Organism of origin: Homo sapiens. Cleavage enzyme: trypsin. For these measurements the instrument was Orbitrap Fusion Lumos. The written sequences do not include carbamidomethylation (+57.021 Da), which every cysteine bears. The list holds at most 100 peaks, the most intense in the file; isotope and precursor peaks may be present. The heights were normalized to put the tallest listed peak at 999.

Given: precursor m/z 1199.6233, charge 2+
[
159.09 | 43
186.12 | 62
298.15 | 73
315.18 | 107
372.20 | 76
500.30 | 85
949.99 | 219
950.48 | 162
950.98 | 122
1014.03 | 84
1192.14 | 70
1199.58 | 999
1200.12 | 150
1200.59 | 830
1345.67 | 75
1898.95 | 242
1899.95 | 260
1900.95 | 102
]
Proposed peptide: GKWKPPMIDNPSYQGIWKPR
How sure: 0.60
Close rivals: none found
Precursor neutral mass: 2397.232 Da
Peak labels:
- y16+i, 1899.95
- y16, 1898.95
- y16(2+), 949.99
- y16(2+)+i, 950.48
- y16(2+)+2i, 950.98
- internal KW, 315.18
- y16+2i, 1900.95
- b4, 500.30
- y17(2+), 1014.03
- b3, 372.20
- y11, 1345.67
- b2, 186.12
- W immonium, 159.09